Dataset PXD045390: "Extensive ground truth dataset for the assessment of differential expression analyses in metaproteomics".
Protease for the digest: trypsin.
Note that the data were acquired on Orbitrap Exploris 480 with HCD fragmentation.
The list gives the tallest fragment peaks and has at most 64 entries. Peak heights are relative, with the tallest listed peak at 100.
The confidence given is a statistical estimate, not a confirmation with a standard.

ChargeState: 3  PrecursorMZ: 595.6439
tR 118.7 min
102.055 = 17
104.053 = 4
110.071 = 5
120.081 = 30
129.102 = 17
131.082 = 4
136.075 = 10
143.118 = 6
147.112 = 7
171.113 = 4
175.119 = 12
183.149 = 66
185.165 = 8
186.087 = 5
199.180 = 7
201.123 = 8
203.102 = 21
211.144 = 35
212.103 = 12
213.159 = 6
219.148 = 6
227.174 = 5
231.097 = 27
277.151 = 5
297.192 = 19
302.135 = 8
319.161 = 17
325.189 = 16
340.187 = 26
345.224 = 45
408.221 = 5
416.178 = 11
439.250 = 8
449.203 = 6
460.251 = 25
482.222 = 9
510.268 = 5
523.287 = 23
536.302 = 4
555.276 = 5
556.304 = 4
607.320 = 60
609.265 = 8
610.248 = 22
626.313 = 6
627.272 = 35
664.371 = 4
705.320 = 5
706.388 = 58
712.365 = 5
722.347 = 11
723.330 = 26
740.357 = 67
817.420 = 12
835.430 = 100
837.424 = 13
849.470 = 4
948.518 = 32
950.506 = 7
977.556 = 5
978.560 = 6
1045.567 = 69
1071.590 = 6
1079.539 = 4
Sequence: TEANPGGLPIEVFDGLR - confident, 99%
PTMs: none | Elemental formula: C79H125N21O26 | Monoisotopic mass: 1783.9105 Da | Error: -0.3 ppm | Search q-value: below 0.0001 | Residues whose order the peaks leave open: T1-E2, P5-G7, G15-L16
Labelled peaks: imm. E 102.06; imm. F 120.08; int GL-CO 143.12; int GL 171.11; y1 175.12; int LP-CO 183.15; int AN 186.09; a2 203.10; int LP 211.14; int NP 212.10; b2 231.10; b3 302.14; int PGGL 325.19; int PIE 340.19; y3 345.22; b4 416.18; y4 460.25; y9++ 523.29; y5 607.32; b7-H2O 609.27; b7-NH3 610.25; b7 627.27; y6 706.39; a8 712.37; b8-H2O 722.35; b8-NH3 723.33; b8 740.36; y7-H2O 817.42; y7 835.43; y8 948.52; y9 1045.57; b11 1079.54